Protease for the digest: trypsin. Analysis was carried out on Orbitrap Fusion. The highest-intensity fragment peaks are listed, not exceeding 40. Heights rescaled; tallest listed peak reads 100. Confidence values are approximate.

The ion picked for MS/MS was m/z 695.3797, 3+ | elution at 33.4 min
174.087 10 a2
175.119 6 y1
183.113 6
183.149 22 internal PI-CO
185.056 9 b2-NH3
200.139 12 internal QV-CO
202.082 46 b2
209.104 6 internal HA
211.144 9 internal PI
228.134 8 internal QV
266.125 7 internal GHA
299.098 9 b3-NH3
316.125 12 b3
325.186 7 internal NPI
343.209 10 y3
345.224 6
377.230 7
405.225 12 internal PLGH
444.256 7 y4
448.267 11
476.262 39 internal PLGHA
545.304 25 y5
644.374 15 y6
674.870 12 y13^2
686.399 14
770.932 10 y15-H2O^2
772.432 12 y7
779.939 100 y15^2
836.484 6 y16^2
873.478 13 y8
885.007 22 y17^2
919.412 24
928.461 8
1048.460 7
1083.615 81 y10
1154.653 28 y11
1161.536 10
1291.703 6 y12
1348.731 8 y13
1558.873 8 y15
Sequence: NSNPIPLGHAPLTQVTTPAR - 0.99
Precursor mass error: -0.1 ppm
Backbone bonds with an ion: 15 of 19
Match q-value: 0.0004
Residues the ladder does not order: N1-S2, P6-L7, P11-L12, P18-A19